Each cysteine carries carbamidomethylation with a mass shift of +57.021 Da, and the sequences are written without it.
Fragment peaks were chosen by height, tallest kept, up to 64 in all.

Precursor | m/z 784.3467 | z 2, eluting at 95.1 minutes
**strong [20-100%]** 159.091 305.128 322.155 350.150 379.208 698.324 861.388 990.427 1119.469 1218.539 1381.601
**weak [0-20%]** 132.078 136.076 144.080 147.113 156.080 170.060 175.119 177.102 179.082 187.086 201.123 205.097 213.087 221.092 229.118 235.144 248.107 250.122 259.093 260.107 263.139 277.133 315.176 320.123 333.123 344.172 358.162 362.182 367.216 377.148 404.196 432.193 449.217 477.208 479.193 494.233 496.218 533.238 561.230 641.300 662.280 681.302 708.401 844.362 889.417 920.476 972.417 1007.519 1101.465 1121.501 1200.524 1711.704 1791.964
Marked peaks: 136.076 = imm. Y, 159.091 = imm. W, 175.119 = y1, 177.102 = internal GF-CO, 201.123 = internal VE-CO, 205.097 = internal GF, 221.092 = internal YG, 229.118 = internal VE, 235.144 = internal YV-CO, 259.093 = internal EE, 263.139 = internal YV, 320.123 = internal GFD, 322.155 = a2, 350.150 = b2, 358.162 = internal VEE, 362.182 = y3-NH3, 377.148 = internal GFDG, 379.208 = y3, 449.217 = b3, 477.208 = y4-NH3, 494.233 = y4, 641.300 = y5, 681.302 = y6-NH3, 698.324 = y6, 844.362 = y7-NH3, 861.388 = y7, 972.417 = y8-H2O, 990.427 = y8, 1101.465 = y9-H2O, 1119.469 = y9, 1200.524 = y10-H2O, 1218.539 = y10, 1381.601 = y11
Rank 1: WYVEEYGFDGFR [0.99]
Modified residues: none | Chemical formula: C76H94N16O21 | Monoisotopic mass: 1566.6779 Da | Mass error: +0.6 ppm | Matched intensity: 76% | Bond coverage: 10 of 11 | Residues whose order the peaks leave open: G10-F11

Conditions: Recorded for this sample: organism: Cuerna striata; material: spermatostyles (pooled from several males); extract: SDS-PAGE gel slice, in-gel tryptic digest; fraction: gel slice 3. Digestion enzyme: trypsin. Measurements were performed with Orbitrap Fusion Lumos as the instrument.